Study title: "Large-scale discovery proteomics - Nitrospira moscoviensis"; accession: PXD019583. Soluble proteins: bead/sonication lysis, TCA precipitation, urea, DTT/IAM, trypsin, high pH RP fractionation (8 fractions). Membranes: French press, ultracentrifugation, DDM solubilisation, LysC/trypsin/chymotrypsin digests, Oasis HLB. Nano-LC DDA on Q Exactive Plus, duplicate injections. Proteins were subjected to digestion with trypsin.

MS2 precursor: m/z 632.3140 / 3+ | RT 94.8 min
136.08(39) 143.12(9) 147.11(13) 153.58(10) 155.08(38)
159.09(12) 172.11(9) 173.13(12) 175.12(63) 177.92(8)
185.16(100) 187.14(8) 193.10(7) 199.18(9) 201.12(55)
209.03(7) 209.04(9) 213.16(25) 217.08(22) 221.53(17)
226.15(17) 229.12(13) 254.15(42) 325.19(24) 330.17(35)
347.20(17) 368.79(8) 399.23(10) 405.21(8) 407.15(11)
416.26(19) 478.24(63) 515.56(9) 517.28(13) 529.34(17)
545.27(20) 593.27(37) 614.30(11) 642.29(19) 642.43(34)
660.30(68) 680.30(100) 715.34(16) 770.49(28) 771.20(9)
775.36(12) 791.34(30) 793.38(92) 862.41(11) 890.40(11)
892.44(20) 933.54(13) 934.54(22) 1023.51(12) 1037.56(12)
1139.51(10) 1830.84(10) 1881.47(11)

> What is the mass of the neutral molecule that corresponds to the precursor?
Computed: 1893.920 Da. Method: (m/z − 1.00728) × 3.

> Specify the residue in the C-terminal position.
Arginine (R).

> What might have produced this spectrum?
1) VIPGVAGYDMVLSDMTAR [firm, 99%]

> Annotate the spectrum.
680.30 [y6+], 185.16 [a2+], 793.38 [y7+], 175.12 [y1+], 478.24 [y4+], 201.12 [LS internal], 254.15 [PGV internal], 136.08 [Y immonium], 155.08 [PG internal], 593.27 [y5+], 213.16 [b2+], 325.19 [PGVA internal], 545.27 [PGVAGY internal], 892.44 [y8+], 642.29 [y11-H2O++], 347.20 [y3+], 1023.51 [y9+], 173.13 [LS-CO internal], 407.15 [AGYD internal]